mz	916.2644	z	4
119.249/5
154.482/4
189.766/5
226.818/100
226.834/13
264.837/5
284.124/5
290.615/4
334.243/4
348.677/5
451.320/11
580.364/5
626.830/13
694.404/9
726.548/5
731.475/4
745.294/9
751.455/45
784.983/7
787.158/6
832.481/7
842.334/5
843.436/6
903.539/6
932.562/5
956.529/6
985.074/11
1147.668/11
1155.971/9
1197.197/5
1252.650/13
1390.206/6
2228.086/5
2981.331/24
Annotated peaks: 451.32 = y1; 580.36 = y2; 694.40 = y3; 1252.65 = y8; 626.83 = y8(2+); 843.44 = b4; 751.46 = b7(2+); 985.07 = b12(2+); 1197.20 = b17-NH3(2+); 284.12 = internal-PAD
First choice: (+304.21)-NNFYLIK(+304.21)PIEAGLAASVPADFQNEK(+304.21) [highly likely]
Chemical formula: C150[13C]21H268N34[15N]6O47
Calculated mass: 3661.0337 Da
Error: -1.4 ppm
Matched intensity: 32%
Bond coverage: 7 of 24
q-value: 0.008
Taxon: Bdellovibrio bacteriovorus
Measured neutral mass: 3661.028 Da

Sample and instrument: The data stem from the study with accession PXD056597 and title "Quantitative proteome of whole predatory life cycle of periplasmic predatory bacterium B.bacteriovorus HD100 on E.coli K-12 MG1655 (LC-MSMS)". The sample comes from Bdellovibrio bacteriovorus HD100. The sample: strain: HD100 and K-12 MG1655; material: cell pellet; genotype: wild type; medium: Ca/HEPES buffer. For digestion, trypsin was used. The peptides were measured on Orbitrap Fusion Lumos.